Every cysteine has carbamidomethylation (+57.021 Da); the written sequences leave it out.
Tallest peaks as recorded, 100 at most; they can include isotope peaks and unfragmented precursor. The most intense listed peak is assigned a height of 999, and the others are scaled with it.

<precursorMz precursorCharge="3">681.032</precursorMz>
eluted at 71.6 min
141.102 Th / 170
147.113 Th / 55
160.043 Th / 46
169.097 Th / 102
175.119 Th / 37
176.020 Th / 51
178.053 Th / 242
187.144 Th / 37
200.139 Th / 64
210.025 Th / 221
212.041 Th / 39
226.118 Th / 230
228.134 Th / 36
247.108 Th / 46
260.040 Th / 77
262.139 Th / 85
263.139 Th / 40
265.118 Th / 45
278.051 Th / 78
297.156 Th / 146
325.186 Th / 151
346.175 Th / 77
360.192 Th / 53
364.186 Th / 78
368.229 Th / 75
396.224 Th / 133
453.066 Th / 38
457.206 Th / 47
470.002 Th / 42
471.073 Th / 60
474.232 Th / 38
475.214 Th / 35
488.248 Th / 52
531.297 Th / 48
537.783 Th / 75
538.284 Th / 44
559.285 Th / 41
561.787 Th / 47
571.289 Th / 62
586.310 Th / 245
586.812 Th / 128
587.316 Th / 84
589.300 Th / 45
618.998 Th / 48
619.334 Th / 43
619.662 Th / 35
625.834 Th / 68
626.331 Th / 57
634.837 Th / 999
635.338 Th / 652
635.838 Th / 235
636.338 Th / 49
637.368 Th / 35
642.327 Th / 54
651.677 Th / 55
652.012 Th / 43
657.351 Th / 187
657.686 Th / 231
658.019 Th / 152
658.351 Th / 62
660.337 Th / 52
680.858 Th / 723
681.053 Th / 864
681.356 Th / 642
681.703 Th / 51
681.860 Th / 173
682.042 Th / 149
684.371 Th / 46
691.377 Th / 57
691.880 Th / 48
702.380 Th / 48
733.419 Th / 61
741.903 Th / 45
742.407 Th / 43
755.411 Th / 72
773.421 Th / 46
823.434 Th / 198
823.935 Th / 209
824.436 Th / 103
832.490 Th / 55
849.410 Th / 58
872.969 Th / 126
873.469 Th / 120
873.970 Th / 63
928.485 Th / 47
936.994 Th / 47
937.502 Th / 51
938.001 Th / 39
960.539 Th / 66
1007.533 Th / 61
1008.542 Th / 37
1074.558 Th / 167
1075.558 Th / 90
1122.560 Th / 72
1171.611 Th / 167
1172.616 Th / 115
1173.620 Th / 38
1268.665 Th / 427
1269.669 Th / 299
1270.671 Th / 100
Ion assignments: 147.113 = y1; 262.139 = y2; 849.410 = y7; 1074.558 = y9; 537.783 = y9^2+; 1171.611 = y10; 586.310 = y10^2+; 1268.665 = y11; 634.837 = y11^2+; 691.377 = y12^2+; 741.903 = y13^2+; 823.434 = y14^2+; 872.969 = y15^2+; 936.994 = y16^2+; 657.351 = y17^3+; 169.097 = b2; 297.156 = b3; 396.224 = b4; 559.285 = b5; 660.337 = b6; 773.421 = b7; 625.834 = y11-H2O^2+; 928.485 = y16-NH3^2+; 642.327 = b6-H2O; 755.411 = b7-H2O; 141.102 = a2; 368.229 = a4; 200.139 = int AK; 226.118 = int PQ; 228.134 = int QV; 247.108 = int YT-H2O; 263.139 = int VY; 265.118 = int YT; 325.186 = int PQV; 346.175 = int VYT-H2O; 364.186 = int VYT; 488.248 = int PQVY; 589.300 = int PQVYT; 702.380 = int PQVYTI; 538.284 = y9^2+ isotope; 586.812 = y10^2+ isotope; 587.316 = y10^2+ 2nd isotope; 626.331 = y11-H2O^2+ isotope; 635.338 = y11^2+ isotope; 635.838 = y11^2+ 2nd isotope; 636.338 = y11^2+ 3rd isotope; 657.686 = y17^3+ isotope; 658.019 = y17^3+ 2nd isotope; 658.351 = y17^3+ 3rd isotope; 691.880 = y12^2+ isotope; 742.407 = y13^2+ isotope; 823.935 = y14^2+ isotope; 824.436 = y14^2+ 2nd isotope; 873.469 = y15^2+ isotope; 873.970 = y15^2+ 2nd isotope; 937.502 = y16^2+ isotope; 938.001 = y16^2+ 2nd isotope; 1075.558 = y9 isotope; 1172.616 = y10 isotope; 1173.620 = y10 2nd isotope; 1269.669 = y11 isotope; 1270.671 = y11 2nd isotope
Best match: APQVYTIPPPKEQMAKDK
Certainty: almost certain
Elemental formula: C92H149N23O27S; Calculated mass: 2040.0714 Da; Share of listed intensity explained: 63%; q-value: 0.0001; Measured neutral mass: 2040.074 Da; Order not shown by the fragments: P10-K11, E12-K16

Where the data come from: Organisms in this study: Homo sapiens and Mus musculus. The protease here was trypsin. Spectrometer: Q Exactive.